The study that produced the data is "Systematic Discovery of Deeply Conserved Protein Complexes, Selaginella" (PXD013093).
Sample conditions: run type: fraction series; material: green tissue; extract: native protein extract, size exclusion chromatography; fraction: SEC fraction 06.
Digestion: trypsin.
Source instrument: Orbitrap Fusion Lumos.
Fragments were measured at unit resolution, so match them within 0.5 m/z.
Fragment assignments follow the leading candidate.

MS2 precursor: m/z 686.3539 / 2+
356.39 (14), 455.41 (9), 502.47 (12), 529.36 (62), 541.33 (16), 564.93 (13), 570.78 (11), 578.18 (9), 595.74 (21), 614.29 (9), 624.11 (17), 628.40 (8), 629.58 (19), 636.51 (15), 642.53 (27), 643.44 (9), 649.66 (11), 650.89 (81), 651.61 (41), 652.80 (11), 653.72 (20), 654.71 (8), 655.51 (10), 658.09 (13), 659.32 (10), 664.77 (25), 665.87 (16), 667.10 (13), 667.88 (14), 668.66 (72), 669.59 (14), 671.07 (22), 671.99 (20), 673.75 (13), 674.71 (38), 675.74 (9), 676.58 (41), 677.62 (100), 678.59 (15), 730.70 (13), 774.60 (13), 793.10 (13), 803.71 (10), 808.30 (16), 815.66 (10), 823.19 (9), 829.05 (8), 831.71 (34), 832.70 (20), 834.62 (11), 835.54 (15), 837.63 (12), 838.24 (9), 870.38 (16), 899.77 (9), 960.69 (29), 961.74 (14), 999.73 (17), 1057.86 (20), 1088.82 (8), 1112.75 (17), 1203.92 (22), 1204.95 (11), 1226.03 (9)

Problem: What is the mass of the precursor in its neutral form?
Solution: 1370.693 Da, which is the difference m/z − 1.00728 multiplied by 2.

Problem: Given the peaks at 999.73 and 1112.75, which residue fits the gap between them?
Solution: Gap of 113.02 observed, consistent with residue mass 113.08 for leucine or isoleucine (L/I).

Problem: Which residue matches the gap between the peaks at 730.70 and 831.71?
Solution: Spacing 101.01 -> threonine (T), residue mass 101.05.

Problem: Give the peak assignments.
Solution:
y4 502.47
y6 730.70
y7 831.71
y8 960.69
y9 1088.82
y10 1203.92
y11 2+ 650.89
b5 541.33
b6 642.53
b9 999.73
b10 1112.75
p-H2O 2+ 677.62
b6 isotope 643.44
y7 isotope 832.70
y8 isotope 961.74
y10 isotope 1204.95

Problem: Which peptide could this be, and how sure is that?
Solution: APDQETEVELIK
Confidence: 99%
Also possible: none found

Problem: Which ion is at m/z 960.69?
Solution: Peak m/z 960.69 -> y8: the last 8 residues (ETEVELIK), charge 1+.

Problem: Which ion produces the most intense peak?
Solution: m/z 677.62 corresponds to p-H2O 2+, i.e. the whole peptide after loss of water.